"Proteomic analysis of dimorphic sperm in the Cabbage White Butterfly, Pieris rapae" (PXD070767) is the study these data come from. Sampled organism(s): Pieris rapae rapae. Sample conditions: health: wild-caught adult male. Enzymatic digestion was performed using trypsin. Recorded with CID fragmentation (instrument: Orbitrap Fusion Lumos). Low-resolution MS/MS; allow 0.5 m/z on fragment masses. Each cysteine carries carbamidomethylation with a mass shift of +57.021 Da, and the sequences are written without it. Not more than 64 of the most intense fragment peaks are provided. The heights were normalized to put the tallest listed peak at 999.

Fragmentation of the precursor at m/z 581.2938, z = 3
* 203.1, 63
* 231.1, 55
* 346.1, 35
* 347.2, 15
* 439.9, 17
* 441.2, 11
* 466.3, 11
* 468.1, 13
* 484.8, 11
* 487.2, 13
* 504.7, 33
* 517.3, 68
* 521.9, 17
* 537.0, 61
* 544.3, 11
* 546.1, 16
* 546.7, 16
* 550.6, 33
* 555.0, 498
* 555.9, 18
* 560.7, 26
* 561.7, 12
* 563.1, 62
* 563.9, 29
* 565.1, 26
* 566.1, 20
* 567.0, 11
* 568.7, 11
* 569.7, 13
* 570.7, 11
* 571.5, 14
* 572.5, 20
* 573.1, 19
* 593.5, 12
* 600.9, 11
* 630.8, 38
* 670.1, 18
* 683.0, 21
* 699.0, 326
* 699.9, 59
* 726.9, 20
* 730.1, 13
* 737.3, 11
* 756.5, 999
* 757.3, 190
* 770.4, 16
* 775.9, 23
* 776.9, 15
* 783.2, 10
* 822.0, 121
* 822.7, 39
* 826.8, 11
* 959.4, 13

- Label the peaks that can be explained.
  537.0 y10 2+; 699.0 y13 2+; 756.5 y14 2+; 504.7 y14 3+; 822.0 y15 2+; 231.1 b2; 346.1 b3; 203.1 a2

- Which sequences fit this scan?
  VMDPNIIGAEHYGVAR - 99%

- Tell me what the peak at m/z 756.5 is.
  The identity of the m/z 756.5 peak is y14 2+: the last 14 residues (DPNIIGAEHYGVAR), charge 2+.

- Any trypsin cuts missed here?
  No missed sites.

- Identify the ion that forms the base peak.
  Ion: y14 2+. m/z: 756.5. Corresponds to the last 14 residues (DPNIIGAEHYGVAR), charge 2+.

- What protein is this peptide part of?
  ATP synthase subunit beta (PIBRA_LOCUS14403, A0A9P0U0D6, Pieris brassicae), residues 466 to 481 (shared; other genes: 1).